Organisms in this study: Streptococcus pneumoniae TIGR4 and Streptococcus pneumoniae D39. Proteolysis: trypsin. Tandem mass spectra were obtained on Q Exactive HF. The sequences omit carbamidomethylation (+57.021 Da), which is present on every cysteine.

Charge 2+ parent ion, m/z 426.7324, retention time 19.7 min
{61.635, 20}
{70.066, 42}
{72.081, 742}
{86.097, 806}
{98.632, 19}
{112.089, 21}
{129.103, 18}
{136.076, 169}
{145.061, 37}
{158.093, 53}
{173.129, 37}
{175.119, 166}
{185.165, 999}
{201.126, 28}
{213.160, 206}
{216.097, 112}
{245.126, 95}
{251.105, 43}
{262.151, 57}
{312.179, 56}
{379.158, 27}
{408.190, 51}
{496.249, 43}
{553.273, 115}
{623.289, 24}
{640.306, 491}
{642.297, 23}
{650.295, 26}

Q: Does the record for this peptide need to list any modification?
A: No, there is none to report.

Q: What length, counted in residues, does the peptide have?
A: The peptide has 8 residues.

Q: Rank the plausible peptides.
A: VLSGAYSR
ID confidence: near certain, 99%

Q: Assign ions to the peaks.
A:
| m/z | ion |
|---|---|
| 185.165 | a2+ |
| 86.097 | imm(L/I) |
| 72.081 | imm(V) |
| 640.306 | y6+ |
| 213.160 | b2+ |
| 136.076 | imm(Y) |
| 175.119 | y1+ |
| 553.273 | y5+ |
| 216.097 | internal SGA |
| 245.126 | y2-NH3+ |
| 262.151 | y2+ |
| 158.093 | y1-NH3+ |
| 408.190 | y3-NH3+ |
| 251.105 | internal YS |
| 496.249 | y4+ |
| 145.061 | internal SG |
| 379.158 | internal SGAY |

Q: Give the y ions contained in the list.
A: y1, y2, y4, y5 and y6.